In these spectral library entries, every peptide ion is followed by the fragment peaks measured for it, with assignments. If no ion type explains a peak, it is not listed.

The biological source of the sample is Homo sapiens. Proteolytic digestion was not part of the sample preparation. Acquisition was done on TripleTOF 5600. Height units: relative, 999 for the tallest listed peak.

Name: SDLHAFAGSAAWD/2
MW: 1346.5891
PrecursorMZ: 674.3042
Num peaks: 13
110.071 113 Imm-H
159.092 471 Imm-W
320.119 155 y2
453.213 213 b4
524.246 245 b5
671.325 319 b6
742.356 269 b7
799.372 116 b8
868.382 120 b9-H2O
886.404 201 b9
939.417 164 b10-H2O
957.425 334 b10
1028.480 999 b11
Chance of being right: 0.99

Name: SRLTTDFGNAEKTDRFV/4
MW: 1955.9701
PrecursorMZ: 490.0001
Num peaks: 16
120.082 584 Imm-F
227.119 436 b2-NH3
244.140 463 b2
390.179 249 FGNA internal
458.277 371 b4
483.262 175 y8^2
536.293 260 y4
540.283 354 y9^2
568.788 699 y10^2
637.336 668 y5
642.324 624 y11^2
674.354 999 b6
765.432 657 y6
876.476 190 y7-H2O
894.481 238 y7
965.516 243 y8
Chance of being right: 0.99

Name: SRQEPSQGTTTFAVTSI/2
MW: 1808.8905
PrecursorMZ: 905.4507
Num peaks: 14
120.079 602 Imm-F
219.137 796 y2
501.240 789 b4
685.332 365 b6
696.325 660 b13^2
796.398 577 b15^2
813.390 875 b7
971.449 454 b9
1155.536 999 b11-H2O
1320.619 594 b12
1373.663 672 b13-H2O
1391.661 462 b13
1462.734 585 a14
1490.727 821 b14
Chance of being right: 0.99